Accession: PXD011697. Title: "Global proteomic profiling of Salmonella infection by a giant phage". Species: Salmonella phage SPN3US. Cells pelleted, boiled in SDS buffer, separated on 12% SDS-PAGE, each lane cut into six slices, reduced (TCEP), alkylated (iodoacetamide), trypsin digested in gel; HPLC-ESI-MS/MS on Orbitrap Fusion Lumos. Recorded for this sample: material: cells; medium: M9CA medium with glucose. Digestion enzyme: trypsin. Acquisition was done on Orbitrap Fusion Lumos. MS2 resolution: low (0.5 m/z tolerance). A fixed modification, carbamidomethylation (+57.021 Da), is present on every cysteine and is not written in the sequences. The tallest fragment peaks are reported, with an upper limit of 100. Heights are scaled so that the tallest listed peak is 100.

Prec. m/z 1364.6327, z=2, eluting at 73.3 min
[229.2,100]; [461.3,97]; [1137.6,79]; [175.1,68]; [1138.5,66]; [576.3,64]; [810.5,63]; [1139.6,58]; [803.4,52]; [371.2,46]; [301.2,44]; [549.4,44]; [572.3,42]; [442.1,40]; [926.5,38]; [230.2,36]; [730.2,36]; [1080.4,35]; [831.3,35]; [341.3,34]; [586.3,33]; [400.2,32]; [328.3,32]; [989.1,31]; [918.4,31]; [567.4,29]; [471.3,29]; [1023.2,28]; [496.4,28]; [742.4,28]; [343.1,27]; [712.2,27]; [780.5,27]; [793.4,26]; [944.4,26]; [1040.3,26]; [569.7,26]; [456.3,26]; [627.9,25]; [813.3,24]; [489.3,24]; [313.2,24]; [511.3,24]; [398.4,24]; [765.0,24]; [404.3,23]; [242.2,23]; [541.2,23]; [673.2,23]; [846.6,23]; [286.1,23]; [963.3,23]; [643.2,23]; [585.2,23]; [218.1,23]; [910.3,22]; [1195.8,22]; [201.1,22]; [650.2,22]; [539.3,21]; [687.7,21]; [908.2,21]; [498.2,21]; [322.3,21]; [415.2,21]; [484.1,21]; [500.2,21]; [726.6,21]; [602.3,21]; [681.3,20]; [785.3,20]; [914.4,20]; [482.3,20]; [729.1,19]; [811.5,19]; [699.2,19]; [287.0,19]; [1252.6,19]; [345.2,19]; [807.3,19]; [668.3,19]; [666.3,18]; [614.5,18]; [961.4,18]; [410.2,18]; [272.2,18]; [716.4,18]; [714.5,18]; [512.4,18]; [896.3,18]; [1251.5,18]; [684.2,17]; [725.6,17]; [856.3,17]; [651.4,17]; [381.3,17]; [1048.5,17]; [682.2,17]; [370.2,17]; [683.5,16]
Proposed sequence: SAPSSHYTLQLSSSSNYDNLN[Deamidated]GWAK [98%]
Elemental formula: C118H174N32O43; Explained intensity: 21%; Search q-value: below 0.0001; Measured neutral mass: 2727.251 Da
Peak identities: y2+ at 218.1; y3+ at 404.3; y4+ at 461.3; y5+ at 576.3; y7+ at 803.4; y8+ at 918.4; y13++ at 729.1; b4+ at 343.1; b6+ at 567.4; b7+ at 730.2; b8+ at 831.3; b9+ at 944.4; y2-NH3+ at 201.1; b7-H2O+ at 712.2; b8-H2O+ at 813.3; b9-H2O+ at 926.5; a6+ at 539.3